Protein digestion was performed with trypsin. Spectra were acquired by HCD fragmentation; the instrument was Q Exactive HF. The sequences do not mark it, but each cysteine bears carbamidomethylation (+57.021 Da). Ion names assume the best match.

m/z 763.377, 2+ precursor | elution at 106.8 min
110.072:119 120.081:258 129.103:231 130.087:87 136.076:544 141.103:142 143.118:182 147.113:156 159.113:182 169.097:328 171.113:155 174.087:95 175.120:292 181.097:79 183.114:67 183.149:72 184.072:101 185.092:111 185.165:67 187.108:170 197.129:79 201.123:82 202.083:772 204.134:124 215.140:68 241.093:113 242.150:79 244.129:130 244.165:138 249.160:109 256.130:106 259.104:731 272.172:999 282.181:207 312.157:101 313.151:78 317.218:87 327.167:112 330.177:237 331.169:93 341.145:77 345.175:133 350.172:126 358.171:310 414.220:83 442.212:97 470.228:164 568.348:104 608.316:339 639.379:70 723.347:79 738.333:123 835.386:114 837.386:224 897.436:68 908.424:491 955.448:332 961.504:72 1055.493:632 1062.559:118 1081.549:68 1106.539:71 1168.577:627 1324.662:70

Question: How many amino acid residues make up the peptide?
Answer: Residues: 14.

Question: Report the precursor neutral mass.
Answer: Evaluating 2 × (m/z − 1.00728) gives 1524.739 Da.

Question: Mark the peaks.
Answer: y1+ +R = 175.120, y5+ = 608.316, y6+ +D = 723.347, y7+ +N = 837.386, y8+ +A = 908.424, y9+ +F = 1055.493, y10+ +L = 1168.577, y12+ +GV = 1324.662, b2+ +NS = 202.083, b3+ +G = 259.104, b4+ +V = 358.171, b2-H2O+ = 184.072, b3-H2O+ = 241.093, b4-NH3+ = 341.145, a2+ = 174.087, a4+ = 330.177, internal SGV = 244.129, immonium F = 120.081

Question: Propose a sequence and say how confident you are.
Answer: NSGVLFANDANFTR
Conf.: high, 99%